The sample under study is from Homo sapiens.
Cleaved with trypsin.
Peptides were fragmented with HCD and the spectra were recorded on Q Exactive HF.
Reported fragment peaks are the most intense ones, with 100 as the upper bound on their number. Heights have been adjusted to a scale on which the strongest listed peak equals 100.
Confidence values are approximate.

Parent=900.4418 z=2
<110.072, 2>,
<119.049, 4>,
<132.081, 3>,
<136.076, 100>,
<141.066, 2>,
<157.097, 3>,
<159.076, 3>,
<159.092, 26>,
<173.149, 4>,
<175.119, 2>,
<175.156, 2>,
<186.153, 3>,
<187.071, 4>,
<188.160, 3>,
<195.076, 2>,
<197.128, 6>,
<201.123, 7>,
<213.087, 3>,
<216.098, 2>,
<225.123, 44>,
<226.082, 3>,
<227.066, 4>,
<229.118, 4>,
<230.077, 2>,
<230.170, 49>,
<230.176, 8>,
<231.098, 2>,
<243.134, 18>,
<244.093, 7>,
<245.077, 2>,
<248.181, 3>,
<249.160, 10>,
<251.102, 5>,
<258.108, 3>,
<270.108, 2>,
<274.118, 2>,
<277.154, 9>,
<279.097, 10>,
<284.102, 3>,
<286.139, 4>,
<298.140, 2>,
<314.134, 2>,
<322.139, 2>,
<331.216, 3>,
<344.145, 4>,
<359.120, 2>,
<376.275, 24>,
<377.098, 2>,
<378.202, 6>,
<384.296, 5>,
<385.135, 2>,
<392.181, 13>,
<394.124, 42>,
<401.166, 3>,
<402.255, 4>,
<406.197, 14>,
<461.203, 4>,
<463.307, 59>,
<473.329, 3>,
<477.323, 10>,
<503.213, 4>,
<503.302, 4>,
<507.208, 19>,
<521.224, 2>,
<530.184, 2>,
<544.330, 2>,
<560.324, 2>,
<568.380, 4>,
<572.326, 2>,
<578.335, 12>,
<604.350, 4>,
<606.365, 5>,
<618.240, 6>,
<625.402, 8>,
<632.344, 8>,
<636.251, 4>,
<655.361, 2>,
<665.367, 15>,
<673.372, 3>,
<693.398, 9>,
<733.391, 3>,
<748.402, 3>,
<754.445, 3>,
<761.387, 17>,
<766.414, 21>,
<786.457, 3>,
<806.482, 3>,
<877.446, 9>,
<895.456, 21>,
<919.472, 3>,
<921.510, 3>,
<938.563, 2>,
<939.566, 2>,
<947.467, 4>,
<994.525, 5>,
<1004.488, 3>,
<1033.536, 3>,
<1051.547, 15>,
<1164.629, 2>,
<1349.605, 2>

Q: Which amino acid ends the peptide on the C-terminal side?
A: That is lysine (K).

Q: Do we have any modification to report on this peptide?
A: Yes. Modification list: acetylation on the N-terminus and a TMT 6/10/11-plex tag on K14.

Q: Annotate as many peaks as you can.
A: [(136.076, "immonium Y"), (157.097, "GV internal"), (201.123, "DL-CO internal"), (213.087, "ET-H2O internal"), (225.123, "b2-H2O"), (229.118, "DL internal"), (230.170, "intact tag"), (231.098, "ET internal"), (243.134, "b2"), (249.160, "LY-CO internal"), (251.102, "YD-CO internal"), (277.154, "LY internal"), (279.097, "YD internal"), (286.139, "DLG internal"), (344.145, "DDL internal"), (376.275, "y1"), (378.202, "a3"), (392.181, "LYD internal"), (394.124, "YDD internal"), (401.166, "DDLG internal"), (406.197, "b3"), (463.307, "y2"), (503.213, "b4-H2O"), (507.208, "LYDD internal"), (521.224, "b4"), (560.324, "y3-H2O"), (578.335, "y3"), (618.240, "b5-H2O"), (636.251, "b5"), (665.367, "y4"), (748.402, "y5-H2O"), (766.414, "y5"), (877.446, "y6-H2O"), (895.456, "y6"), (994.525, "y7"), (1033.536, "y8-H2O"), (1051.547, "y8"), (1164.629, "y9")]

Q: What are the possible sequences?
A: [+42.0106]-SLYDDLGVETSDSK[+229.1629] - very high

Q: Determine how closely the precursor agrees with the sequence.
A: Taking 900.4410 as the calculated m/z, the error equals +0.8 ppm.